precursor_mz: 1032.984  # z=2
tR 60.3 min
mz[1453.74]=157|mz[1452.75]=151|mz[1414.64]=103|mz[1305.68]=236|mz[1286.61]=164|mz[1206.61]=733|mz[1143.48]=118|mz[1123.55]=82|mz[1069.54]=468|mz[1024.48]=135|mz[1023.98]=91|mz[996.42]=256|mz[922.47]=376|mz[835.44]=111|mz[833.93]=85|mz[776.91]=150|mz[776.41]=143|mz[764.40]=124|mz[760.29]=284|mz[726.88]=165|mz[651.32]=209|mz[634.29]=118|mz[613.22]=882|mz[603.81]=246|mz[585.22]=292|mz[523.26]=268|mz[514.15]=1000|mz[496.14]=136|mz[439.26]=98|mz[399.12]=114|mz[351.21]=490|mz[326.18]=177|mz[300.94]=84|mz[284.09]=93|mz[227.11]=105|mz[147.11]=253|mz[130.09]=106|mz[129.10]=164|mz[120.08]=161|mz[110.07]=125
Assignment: EN(-nh3)GDDVFVHFSAIQGDGFK
Posterior probability: 70%
Peak annotations: 147.11 y1, 351.21 y3, 523.26 y5, 651.32 y6, 764.40 y7, 835.44 y8, 922.47 y9, 1069.54 y10, 1206.61 y11, 603.81 y11++, 1305.68 y12, 1452.75 y13, 726.88 y13++, 776.41 y14++, 833.93 y15++, 284.09 b3, 399.12 b4, 514.15 b5, 613.22 b6, 760.29 b7, 996.42 b9, 1143.48 b10, 1414.64 b13, 129.10 y1-H2O, 130.09 y1-NH3, 634.29 y6-NH3, 496.14 b5-H2O, 585.22 a6, 1023.98 p-H2O++, 110.07 immonium H, 120.08 immonium F, 776.91 y14++ 13C, 1024.48 p-H2O++ 13C, 1453.74 y13 13C

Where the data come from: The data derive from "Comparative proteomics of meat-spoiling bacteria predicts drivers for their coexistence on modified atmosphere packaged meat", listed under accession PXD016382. Conditions of this sample: material: bacterial cells; medium: meat simulation medium; time: exponential growth phase. The peptides come from proteins digested with trypsin. Spectra were acquired by HCD fragmentation; the instrument was Q Exactive HF-X.